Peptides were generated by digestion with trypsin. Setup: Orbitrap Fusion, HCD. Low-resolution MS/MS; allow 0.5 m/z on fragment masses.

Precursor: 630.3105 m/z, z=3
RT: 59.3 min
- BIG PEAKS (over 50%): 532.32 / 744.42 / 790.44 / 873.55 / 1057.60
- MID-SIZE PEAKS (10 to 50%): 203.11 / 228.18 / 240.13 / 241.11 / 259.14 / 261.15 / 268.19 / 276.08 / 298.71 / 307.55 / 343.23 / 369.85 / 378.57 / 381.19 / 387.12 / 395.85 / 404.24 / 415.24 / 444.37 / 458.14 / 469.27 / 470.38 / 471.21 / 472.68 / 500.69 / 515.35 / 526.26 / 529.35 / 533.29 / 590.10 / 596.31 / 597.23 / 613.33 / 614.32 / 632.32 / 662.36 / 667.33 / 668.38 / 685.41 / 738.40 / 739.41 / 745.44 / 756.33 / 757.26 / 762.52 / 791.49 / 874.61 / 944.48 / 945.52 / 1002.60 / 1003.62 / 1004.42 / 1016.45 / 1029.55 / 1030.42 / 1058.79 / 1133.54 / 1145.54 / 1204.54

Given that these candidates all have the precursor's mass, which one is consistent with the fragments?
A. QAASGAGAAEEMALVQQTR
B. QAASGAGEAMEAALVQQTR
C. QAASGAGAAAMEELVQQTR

The answer is QAASGAGAAAMEELVQQTR, option C. Match counts for b and y ions: 10 for A, 9 for B and 15 for C.

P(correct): 0.99
Peak annotations: y2-NH3 at 259.14, y2 at 276.08, b9²⁺ at 343.23, b10-H2O²⁺ at 369.85, b10²⁺ at 378.57, y3 at 404.24, b5 at 415.24, b11²⁺ at 444.37, b6-NH3 at 469.27, b7-NH3 at 526.26, y4 at 532.32, y4 13C at 533.29, b8-H2O at 596.31, y5-H2O at 613.33, b8 at 614.32, b9-H2O at 667.33, b9 at 685.41, y6 at 744.42, y6 13C at 745.44, b10 at 756.33, b10 13C at 757.26, y7 at 873.55, y7 13C at 874.61, y8 at 1002.60, y8 13C at 1003.62, b12 at 1016.45, y9 at 1133.54, b13 at 1145.54, y10 at 1204.54